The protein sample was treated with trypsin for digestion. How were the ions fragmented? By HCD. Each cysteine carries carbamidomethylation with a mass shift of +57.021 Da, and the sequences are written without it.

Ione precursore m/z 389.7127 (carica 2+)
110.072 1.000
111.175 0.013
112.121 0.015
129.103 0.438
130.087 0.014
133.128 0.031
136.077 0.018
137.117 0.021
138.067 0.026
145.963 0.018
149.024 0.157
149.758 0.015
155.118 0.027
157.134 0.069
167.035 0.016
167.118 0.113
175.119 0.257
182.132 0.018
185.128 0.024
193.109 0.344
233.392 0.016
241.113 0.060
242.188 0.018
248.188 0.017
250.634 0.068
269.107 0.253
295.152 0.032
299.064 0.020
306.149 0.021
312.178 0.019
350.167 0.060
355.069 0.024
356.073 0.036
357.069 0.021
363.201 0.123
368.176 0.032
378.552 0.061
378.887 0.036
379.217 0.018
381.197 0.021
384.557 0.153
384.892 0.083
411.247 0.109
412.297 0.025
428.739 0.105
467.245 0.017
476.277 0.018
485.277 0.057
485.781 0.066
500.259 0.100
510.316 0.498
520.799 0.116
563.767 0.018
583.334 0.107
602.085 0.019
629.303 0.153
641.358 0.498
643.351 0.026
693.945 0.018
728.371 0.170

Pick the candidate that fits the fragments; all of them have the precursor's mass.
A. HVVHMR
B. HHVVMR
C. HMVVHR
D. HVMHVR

C fits best. b and y ions matched to peaks: 2 for A, 2 for B, 8 for C and 4 for D.

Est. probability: 98%
Annotation: 175.119 is y1; 312.178 is y2; 411.247 is y3; 510.316 is y4; 641.358 is y5; 269.107 is b2; 368.176 is b3; 467.245 is b4; 295.152 is y2-NH3; 350.167 is b3-H2O; 241.113 is a2; 381.197 is parent-NH3++; 110.072 is imm. H